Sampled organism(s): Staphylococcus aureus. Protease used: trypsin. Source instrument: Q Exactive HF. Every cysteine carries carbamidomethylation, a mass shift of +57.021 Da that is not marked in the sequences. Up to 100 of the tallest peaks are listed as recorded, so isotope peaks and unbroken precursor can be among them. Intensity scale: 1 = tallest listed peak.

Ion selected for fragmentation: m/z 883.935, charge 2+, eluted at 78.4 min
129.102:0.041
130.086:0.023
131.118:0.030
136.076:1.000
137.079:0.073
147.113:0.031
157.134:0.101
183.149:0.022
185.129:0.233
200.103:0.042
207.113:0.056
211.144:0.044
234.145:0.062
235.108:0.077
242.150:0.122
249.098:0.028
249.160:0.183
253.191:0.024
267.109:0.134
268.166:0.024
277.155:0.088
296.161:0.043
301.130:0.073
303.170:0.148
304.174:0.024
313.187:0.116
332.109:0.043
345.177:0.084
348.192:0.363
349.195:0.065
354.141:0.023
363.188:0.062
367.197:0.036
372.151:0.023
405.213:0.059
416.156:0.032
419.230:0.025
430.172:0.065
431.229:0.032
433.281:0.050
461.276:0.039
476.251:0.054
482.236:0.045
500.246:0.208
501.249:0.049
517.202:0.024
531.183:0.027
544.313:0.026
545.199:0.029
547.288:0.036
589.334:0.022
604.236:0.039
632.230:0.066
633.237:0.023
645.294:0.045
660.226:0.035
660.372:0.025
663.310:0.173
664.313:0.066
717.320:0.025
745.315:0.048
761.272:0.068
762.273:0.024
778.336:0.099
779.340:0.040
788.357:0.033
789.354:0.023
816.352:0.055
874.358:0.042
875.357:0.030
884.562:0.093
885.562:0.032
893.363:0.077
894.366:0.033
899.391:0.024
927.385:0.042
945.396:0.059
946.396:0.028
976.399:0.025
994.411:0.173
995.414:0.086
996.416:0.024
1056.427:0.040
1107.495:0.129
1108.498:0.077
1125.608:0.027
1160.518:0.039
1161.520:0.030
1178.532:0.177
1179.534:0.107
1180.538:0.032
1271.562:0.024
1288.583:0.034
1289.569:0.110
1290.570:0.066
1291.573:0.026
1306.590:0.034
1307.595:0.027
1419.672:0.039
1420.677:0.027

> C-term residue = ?
K, that is, lysine.

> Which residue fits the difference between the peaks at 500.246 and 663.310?
The distance between the peaks is 163.064, which fits the residue mass of tyrosine (Y), 163.063.

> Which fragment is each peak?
{"147.113": "y1", "234.145": "y2", "363.188": "y3", "500.246": "y4", "663.310": "y5", "778.336": "y6", "893.363": "y7", "994.411": "y8", "1107.495": "y9", "1178.532": "y10", "1306.590": "y11", "1419.672": "y12", "185.129": "b2", "348.192": "b3", "461.276": "b4", "589.334": "b5", "660.372": "b6", "129.102": "y1-H2O", "130.086": "y1-NH3", "345.177": "y3-H2O", "482.236": "y4-H2O", "645.294": "y5-H2O", "976.399": "y8-H2O", "1160.518": "y10-H2O", "1288.583": "y11-H2O", "1289.569": "y11-NH3", "157.134": "a2", "433.281": "a4", "200.103": "internal QA", "207.113": "internal AY-CO", "235.108": "internal AY", "242.150": "internal LQ", "249.098": "internal HE-H2O", "249.160": "internal YL-CO", "267.109": "internal HE", "277.155": "internal YL", "301.130": "internal YH", "313.187": "internal LQA", "332.109": "internal TDD", "354.141": "internal HES", "405.213": "internal YLQ", "416.156": "internal DYH", "430.172": "internal YHE", "476.251": "internal AYLQ", "517.202": "internal YHES", "531.183": "internal DDYH", "545.199": "internal DYHE", "136.076": "imm Y", "137.079": "imm Y isotope", "349.195": "b3 isotope", "501.249": "y4 isotope", "664.313": "y5 isotope", "779.340": "y6 isotope", "894.366": "y7 isotope", "995.414": "y8 isotope", "996.416": "y8 2nd isotope", "1108.498": "y9 isotope", "1161.520": "y10-H2O isotope", "1179.534": "y10 isotope", "1180.538": "y10 2nd isotope", "1290.570": "y11-NH3 isotope", "1291.573": "y11-NH3 2nd isotope", "1307.595": "y11 isotope", "1420.677": "y12 isotope"}

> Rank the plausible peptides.
LAYLQALTDDYHESK
Confidence in the match: firm, 99%

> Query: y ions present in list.
y1, y2, y3, y4, y5, y6, y7, y8, y9, y10, y11 and y12.

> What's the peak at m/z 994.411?
The ion y8 gives the peak at m/z 994.411; it corresponds to the last 8 residues (TDDYHESK), charge 1+.

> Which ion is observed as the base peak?
m/z: 136.076 | Ion: imm Y | Description: the immonium ion of tyrosine